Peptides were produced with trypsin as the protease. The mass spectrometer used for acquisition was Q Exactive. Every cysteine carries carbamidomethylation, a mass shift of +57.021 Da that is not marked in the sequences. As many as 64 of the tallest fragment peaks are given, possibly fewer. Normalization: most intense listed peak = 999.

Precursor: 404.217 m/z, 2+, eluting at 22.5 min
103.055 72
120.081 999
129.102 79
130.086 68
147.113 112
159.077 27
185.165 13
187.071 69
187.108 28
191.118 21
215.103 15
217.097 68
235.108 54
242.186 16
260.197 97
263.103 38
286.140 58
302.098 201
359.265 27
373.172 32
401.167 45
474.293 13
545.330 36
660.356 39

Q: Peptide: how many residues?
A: 7 residues in total.

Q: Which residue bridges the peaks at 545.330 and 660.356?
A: A residue mass of 115.027, that of aspartate (D), matches the observed gap of 115.026.

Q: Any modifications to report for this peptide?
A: No, nothing to report.

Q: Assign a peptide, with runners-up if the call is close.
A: FDADVLK
Assignment confidence: near certain, 99%

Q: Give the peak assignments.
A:
mz,ion
120.081,Imm-F
129.102,y1-18
130.086,y1-17
147.113,y1
159.077,DA-28 internal
187.071,DA internal
187.108,DV-28 internal
215.103,DV internal
235.108,a2
242.186,y2-18
260.197,y2
263.103,b2
286.140,ADV internal
302.098,DAD internal
359.265,y3
401.167,DADV internal
474.293,y4
545.330,y5
660.356,y6